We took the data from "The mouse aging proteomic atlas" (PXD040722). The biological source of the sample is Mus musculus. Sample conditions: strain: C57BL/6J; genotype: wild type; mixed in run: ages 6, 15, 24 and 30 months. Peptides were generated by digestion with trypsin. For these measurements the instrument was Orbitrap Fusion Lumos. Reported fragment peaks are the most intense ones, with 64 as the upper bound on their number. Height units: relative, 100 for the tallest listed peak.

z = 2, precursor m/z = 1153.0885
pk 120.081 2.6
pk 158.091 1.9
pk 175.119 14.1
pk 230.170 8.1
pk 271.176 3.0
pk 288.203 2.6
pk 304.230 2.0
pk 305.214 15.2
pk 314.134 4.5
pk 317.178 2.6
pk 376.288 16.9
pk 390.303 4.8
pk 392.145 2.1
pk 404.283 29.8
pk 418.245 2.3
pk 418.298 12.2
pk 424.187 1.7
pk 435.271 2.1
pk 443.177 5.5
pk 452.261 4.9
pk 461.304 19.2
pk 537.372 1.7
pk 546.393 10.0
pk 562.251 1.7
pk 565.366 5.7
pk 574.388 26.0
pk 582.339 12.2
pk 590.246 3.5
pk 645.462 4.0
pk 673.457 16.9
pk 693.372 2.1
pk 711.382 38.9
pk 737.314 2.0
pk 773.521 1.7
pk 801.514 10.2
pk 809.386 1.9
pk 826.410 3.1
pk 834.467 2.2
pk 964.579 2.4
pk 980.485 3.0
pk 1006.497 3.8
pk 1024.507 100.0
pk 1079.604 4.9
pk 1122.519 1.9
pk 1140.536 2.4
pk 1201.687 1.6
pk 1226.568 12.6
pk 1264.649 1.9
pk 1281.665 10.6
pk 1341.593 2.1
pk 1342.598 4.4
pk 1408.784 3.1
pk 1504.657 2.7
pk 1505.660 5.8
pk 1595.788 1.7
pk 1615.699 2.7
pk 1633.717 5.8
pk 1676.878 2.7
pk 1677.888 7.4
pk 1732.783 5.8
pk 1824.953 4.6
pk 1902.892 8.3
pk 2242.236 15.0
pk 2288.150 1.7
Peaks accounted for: y1 +R at 175.119, y2 +L at 288.203, y3 +F at 435.271, y4 +F at 582.339, y5 +E at 711.382, y6 +D at 826.410, y8 +PT at 1024.507, y10 +SD at 1226.568, y11 +N[+0.9840] at 1341.593, y12 +Y at 1504.657, b1 +[+304.2071]-V at 404.283, b2 +G at 461.304, b3 +L at 574.388, b4 +V at 673.457, b5 +Q at 801.514, b6 +Y at 964.579, b7 +N[+0.9840] at 1079.604, b9 +SD at 1281.665, y1-NH3 at 158.091, y2-NH3 at 271.176, y3-NH3 at 418.245, y5-H2O at 693.372, y6-NH3 at 809.386, y8-H2O at 1006.497, y9-NH3 at 1122.519, y13-NH3 at 1615.699, a1 at 376.288, a3 at 546.393, a4 at 645.462, a5 at 773.521, internal DPT at 314.134, internal DEF at 392.145, internal EFF at 424.187, internal PTDE at 443.177, internal PTDEF at 590.246, internal PTDEFF at 737.314, Imm-F at 120.081, whole tag at 305.214
Top candidate: [+304.2071]-VGLVQYN[+0.9840]SDPTDEFFLR
Posterior probability: 0.99
PTMs: a TMTpro tag on the N-terminus and deamidation on N7; Elemental formula: C99[13C]7H158N22[15N]2O33; Calculated monoisotopic mass: 2304.1599 Da; Explained intensity: 77%; Cleavages seen: 14 of 16; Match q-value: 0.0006; Source protein: Collagen alpha-3(VI) chain (Col6a3, E9PWQ3); Precursor neutral mass: 2304.162 Da; Residues whose order the peaks leave open: S8-D9, P10-T11